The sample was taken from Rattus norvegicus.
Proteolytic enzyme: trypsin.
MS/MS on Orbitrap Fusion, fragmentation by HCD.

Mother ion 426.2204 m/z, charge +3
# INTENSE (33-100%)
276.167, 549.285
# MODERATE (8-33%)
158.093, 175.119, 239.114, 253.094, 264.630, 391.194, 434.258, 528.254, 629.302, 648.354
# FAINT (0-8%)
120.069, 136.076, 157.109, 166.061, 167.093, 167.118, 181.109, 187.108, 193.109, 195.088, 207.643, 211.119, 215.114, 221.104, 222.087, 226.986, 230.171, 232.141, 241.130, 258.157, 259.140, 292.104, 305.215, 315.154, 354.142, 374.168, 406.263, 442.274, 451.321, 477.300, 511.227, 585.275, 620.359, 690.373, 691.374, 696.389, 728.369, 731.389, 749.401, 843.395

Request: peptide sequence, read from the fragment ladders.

Charge 3+ and m/z 426.2204 put the neutral mass of the precursor at 1275.639 Da.

Beginning at water plus a proton (19.018), read the y ions from the C-terminus:
y1 175.119: +156.101 = R
y2 276.167: +101.048 = T
y3 391.194: +115.027 = D
y4 528.254: +137.060 = H
y5 629.302: +101.048 = T
y6 728.369: +99.067 = V
y7 843.395: +115.026 = D
Remainder from the last y ion to MH+: 433.25 = E with the terminal +304.21

b series (read from the N-terminus; start 1.007, a proton):
b1 434.258: +433.251 = E with the terminal +304.21
b2 549.285: +115.027 = D
b3 648.354: +99.069 = V
b4 749.401: +101.047 = T

The matching peptide is (tmtpro)-EDVTHDTR; 1275.638 Da is its calculated mass.

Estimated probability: 0.99
Identified fragments:
| m/z | ion |
|---|---|
| 157.109 | y1-H2O |
| 158.093 | y1-NH3 |
| 175.119 | y1 |
| 211.119 | int TH-CO |
| 221.104 | int TH-H2O |
| 239.114 | int TH |
| 253.094 | int HD |
| 258.157 | y2-H2O |
| 259.140 | y2-NH3 |
| 264.630 | y4^2+ |
| 276.167 | y2 |
| 305.215 | intact tag |
| 315.154 | y5^2+ |
| 354.142 | int THD |
| 374.168 | y3-NH3 |
| 391.194 | y3 |
| 406.263 | a1 |
| 434.258 | b1 |
| 511.227 | y4-NH3 |
| 528.254 | y4 |
| 549.285 | b2 |
| 620.359 | a3 |
| 629.302 | y5 |
| 648.354 | b3 |
| 728.369 | y6 |
| 731.389 | b4-H2O |
| 749.401 | b4 |
| 843.395 | y7 |